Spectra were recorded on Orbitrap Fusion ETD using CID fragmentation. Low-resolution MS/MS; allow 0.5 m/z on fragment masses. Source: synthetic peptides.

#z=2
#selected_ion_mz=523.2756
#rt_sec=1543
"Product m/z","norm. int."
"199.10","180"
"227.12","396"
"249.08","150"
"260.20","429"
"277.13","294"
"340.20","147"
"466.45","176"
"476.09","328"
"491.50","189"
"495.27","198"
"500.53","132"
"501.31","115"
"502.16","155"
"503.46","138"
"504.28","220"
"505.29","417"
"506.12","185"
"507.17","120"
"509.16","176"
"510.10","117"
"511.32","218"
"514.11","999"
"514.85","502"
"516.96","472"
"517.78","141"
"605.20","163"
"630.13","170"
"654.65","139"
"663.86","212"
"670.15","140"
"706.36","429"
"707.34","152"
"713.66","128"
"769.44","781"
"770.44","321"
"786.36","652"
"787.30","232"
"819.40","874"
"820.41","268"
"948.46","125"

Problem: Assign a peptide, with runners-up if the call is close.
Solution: PEITTEDIK
P(correct): 99%
Alternative assignments: none in contention

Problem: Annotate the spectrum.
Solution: 514.11: precursor-H2O++; 819.40: y7; 786.36: b7; 260.20: y2; 706.36: y6; 227.12: b2; 820.41: y7 13C; 787.30: b7 13C; 504.28: y4; 199.10: a2; 605.20: y5; 707.34: y6 13C; 340.20: b3; 948.46: y8

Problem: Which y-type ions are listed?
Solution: y2, y4, y5, y6, y7 and y8.